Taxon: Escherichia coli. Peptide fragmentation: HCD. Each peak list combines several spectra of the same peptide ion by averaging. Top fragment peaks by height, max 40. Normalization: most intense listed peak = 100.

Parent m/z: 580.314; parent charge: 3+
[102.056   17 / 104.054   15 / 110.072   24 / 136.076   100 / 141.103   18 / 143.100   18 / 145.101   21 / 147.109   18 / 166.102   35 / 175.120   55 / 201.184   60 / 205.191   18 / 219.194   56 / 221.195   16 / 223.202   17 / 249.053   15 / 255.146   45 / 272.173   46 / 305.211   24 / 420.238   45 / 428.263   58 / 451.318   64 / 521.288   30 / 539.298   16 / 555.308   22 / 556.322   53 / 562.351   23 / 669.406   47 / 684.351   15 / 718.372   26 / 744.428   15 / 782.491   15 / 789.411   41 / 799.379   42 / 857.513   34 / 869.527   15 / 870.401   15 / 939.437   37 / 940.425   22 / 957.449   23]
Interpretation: [+304.2054]-DTYDASLLQGVPR
How sure: 99%
PTMs: an iTRAQ 8-plex tag on the N-terminus
Chemical formula: C69[13C]7H123N20[15N]O25
Calculated monoisotopic mass: 1737.9204 Da
Bonds covered: 11 of 12
Residues whose order the peaks leave open: G10-V11
What each peak is: {"immonium Y": 136.08, "y1": 175.12, "y2-NH3": 255.15, "y2": 272.17, "cleaved tag": 305.21, "b1": 420.24, "y4": 428.26, "b2": 521.29, "y5-NH3": 539.30, "y5": 556.32, "y6": 669.41, "b3": 684.35, "y7": 782.49, "b4": 799.38, "y8": 869.53, "b6-H2O": 939.44, "b6-H2O isotope": 940.43, "b6": 957.45}